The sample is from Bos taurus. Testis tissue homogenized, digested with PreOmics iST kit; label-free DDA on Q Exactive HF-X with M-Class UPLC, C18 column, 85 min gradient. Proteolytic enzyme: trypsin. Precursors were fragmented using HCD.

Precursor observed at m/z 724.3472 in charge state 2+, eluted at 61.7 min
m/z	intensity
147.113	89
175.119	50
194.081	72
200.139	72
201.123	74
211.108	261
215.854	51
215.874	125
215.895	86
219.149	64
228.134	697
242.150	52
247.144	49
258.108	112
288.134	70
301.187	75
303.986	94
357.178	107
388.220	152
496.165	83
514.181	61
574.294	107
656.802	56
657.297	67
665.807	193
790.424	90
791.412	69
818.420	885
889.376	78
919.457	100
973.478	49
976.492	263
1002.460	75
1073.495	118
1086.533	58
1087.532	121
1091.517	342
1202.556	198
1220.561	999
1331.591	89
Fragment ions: y1 +K at 147.113; y3 +GP at 301.187; y4 +S at 388.220; y5 +W at 574.294; y7 +PF at 818.420; y9 +GT at 976.492; y10 +D at 1091.517; y11 +E at 1220.561; b2 +VQ at 228.134; b3 +E at 357.178; y10-H2O at 1073.495; y11-H2O at 1202.556; y12-NH3 at 1331.591; y12-H2O++ at 665.807; b2-NH3 at 211.108; a2 at 200.139; QE internal at 258.108
First choice: VQEDGTPFWSGPK
Certainty: confident
Could also be: none in contention
Bonds covered: 8 of 12
Taxon: Bos taurus
Measured neutral mass: 1446.680 Da
Stretches of unproven order: V1-Q2, G5-T6, P7-F8, G11-P12